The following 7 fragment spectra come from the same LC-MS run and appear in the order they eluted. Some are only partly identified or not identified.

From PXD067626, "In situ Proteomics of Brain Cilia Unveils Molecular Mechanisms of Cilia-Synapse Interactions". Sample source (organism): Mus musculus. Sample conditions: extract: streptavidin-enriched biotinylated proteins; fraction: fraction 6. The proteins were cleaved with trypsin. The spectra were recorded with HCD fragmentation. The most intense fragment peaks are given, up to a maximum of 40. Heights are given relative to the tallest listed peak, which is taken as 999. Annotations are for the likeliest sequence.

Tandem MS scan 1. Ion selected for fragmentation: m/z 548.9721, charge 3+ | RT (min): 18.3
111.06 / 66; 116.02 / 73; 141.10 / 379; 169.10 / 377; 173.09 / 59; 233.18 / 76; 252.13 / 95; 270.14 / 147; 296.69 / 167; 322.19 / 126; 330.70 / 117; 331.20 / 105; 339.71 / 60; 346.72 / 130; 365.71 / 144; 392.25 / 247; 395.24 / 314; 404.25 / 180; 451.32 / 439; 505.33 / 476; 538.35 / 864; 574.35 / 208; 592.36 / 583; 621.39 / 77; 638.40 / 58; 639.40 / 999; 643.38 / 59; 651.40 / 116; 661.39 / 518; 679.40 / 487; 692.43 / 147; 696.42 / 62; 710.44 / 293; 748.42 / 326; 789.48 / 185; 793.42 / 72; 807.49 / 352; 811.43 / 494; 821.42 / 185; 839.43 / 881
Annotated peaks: 451.32 = y1; 574.35 = b3; 661.39 = b4; 821.42 = b5; 643.38 = b4-H2O; 793.42 = a5
Putative peptide: [TMTpro]-ATPSC[Carbamidomethyl]PAAMK[TMTpro] isolated at M+3
ID confidence: 0.65

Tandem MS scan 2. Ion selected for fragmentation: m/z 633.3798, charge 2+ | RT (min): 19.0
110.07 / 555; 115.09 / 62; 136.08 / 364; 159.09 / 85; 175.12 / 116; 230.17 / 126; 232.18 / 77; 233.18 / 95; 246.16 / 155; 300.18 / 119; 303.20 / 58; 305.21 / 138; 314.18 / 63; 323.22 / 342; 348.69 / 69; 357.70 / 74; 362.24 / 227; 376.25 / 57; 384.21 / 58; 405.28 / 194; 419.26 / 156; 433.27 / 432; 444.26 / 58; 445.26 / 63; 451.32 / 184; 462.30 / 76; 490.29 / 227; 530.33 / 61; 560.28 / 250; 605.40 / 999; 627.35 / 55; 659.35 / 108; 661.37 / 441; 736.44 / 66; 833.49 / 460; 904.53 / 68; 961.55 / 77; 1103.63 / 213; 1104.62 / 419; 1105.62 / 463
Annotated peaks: 451.32 = y1; 605.40 = y3; 736.44 = y4; 833.49 = y5; 904.53 = y6; 362.24 = b1; 433.27 = b2; 530.33 = b3; 661.37 = b4; 405.28 = a2; 305.21 = cleaved tag
Putative peptide: [TMTpro]-GAPMPGK[TMTpro]
ID confidence: 0.98
Matched intensity: 41%
Stretches of unproven order: P5-G6

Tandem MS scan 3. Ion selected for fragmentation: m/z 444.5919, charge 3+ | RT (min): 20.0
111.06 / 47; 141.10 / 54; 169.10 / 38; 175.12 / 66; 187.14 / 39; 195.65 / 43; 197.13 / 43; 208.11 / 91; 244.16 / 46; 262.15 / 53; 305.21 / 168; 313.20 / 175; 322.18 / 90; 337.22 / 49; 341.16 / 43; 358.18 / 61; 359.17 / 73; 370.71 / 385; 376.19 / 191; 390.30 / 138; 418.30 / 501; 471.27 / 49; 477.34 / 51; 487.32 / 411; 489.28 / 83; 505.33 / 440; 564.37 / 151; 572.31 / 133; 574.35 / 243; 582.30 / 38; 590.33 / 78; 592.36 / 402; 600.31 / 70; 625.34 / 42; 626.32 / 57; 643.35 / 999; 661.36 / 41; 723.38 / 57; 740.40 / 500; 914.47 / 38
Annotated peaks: none
Putative peptide: not identified

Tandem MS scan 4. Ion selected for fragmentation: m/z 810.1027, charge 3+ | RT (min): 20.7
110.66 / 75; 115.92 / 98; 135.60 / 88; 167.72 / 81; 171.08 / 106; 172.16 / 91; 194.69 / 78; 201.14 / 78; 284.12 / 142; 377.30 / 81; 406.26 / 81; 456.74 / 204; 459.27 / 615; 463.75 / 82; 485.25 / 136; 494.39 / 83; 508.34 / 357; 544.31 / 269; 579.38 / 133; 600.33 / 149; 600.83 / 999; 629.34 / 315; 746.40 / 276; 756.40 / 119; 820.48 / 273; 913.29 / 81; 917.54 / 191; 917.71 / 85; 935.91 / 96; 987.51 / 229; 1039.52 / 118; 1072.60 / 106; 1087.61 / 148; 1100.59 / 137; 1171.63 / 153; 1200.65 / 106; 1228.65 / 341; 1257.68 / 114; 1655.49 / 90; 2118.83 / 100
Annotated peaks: 508.34 = y2; 579.38 = y3; 820.48 = y6; 917.54 = y7; 459.27 = y7^2; 1087.61 = y9; 544.31 = y9^2; 1200.65 = y10; 600.83 = y10^2; 1257.68 = y11; 629.34 = y11^2; 406.26 = b1; 746.40 = b5; 987.51 = b8; 1100.59 = b9; 1171.63 = b10; 1228.65 = b11; 1072.60 = a9; 171.08 = GP[Oxidation] internal; 284.12 = GP[Oxidation]P[Oxidation] internal
Putative peptide: [TMTpro]-TGP[Oxidation]P[Oxidation]GPSGIAGP[Oxidation]P[Oxidation]GPP[Oxidation]GAAGK[TMTpro]
ID confidence: 0.70

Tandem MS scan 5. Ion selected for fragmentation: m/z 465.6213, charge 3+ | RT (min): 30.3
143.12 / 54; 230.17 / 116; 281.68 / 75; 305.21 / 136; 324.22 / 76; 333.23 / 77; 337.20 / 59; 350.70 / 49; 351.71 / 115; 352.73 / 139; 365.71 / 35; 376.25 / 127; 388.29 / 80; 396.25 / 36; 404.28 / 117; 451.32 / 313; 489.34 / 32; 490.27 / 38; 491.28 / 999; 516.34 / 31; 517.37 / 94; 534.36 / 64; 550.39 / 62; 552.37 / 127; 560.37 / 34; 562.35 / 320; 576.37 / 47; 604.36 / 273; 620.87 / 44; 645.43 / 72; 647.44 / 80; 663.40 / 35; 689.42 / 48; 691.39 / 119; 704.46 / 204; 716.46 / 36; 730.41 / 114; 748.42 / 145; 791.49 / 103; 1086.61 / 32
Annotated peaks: 451.32 = y1; 534.36 = y2; 647.44 = y3; 324.22 = y3^2; 704.46 = y4; 352.73 = y4^2; 791.49 = y5; 396.25 = y5^2; 376.25 = b1; 491.28 = b2; 604.36 = b3; 691.39 = b4; 748.42 = b5; 516.34 = y2-H2O; 730.41 = b5-H2O; 576.37 = a3; 663.40 = a4; 305.21 = cleaved tag
Putative peptide: [TMTpro]-ADLSGIT[Dehydrated]K[TMTpro]
ID confidence: 0.85
Matched intensity: 64%
Protein: Alpha-1-antiproteinase (SERPINA1, P34955)
Stretches of unproven order: none

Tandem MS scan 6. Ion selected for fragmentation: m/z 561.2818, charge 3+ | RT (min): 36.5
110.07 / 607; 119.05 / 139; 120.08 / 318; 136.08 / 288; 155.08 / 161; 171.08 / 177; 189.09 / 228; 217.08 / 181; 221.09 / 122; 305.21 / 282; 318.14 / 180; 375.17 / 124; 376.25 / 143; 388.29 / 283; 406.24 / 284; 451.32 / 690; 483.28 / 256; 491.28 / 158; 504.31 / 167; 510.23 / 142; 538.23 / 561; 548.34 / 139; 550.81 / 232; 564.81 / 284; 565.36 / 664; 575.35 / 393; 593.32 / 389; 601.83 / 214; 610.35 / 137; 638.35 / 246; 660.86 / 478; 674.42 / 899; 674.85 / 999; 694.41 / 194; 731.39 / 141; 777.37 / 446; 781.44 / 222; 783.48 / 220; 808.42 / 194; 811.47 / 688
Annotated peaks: 777.37 = y7; 491.28 = b2; 638.35 = b3; 808.42 = b5; 610.35 = a3; 120.08 = F immonium; 305.21 = cleaved tag
Putative peptide: [TMTpro]-EGFP[Oxidation]GPP[Oxidation]GFMGPR
ID confidence: 0.25
Next best: [TMTpro]-EGFP[Oxidation]GPPGFM[Oxidation]GPR - 0.10

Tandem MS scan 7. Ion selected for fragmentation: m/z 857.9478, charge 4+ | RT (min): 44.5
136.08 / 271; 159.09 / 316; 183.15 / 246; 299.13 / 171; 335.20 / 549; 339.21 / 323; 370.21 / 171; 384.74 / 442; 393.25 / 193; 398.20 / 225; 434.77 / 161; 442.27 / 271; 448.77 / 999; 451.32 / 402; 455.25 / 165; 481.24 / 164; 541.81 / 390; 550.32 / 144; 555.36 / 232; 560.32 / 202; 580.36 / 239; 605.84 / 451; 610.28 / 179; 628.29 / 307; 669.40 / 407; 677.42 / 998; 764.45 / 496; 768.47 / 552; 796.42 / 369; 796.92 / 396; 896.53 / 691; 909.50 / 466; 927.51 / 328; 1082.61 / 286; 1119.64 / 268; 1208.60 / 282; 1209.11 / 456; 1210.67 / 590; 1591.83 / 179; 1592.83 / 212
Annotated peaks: 442.27 = b1; 555.36 = b2; 1209.11 = b19^2; 136.08 = Y immonium
Putative peptide: [TMTpro]-HLSEVALQ[Deamidated]TALSC[Carbamidomethyl]SSRHYAGRSFQIFR isolated at M+2
ID confidence: 0.30
Next best: [TMTpro]-HLSEVALQTALSC[Carbamidomethyl]SSRHYAGRSFQ[Deamidated]IFR isolated at M+2 - 0.30